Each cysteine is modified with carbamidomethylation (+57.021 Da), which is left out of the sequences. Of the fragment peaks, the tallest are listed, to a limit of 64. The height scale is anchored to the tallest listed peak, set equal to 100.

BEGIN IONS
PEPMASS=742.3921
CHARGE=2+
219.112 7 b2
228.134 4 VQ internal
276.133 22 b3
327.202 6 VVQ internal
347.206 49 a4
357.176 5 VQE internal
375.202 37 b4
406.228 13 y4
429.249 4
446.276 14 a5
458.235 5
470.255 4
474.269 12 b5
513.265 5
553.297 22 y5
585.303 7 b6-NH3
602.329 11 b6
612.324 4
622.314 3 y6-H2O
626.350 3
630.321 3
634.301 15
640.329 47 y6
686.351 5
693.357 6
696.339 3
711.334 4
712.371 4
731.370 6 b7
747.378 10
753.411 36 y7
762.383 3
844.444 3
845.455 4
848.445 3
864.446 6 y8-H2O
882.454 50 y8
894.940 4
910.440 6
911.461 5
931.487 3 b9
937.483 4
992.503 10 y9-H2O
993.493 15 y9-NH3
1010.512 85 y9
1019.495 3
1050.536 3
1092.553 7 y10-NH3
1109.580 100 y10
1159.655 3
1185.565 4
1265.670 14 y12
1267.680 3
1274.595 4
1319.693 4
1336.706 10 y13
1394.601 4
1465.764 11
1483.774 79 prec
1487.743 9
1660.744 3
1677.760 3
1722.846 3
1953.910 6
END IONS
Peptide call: FAGVVQEISFGTTK (prob. 0.99)
Chemical formula: C68H106N16O21
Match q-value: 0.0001
Source protein: T-complex protein 1 subunit epsilon (Cct5, P80316)
Neutral mass: 1482.770 Da
Stretches of unproven order: G11-K14

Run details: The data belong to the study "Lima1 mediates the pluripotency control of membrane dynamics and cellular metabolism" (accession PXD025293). Biological source: Mus musculus. Sample details: treatment: proximity-dependent biotinylation of Lima1 interactors; extract: anti-biotin antibody enrichment of biotinylated peptides. The proteins were cleaved with trypsin. Mass spectrometer: timsTOF Pro. Where isotope peaks gave a fragment's charge, it was converted to its singly charged m/z.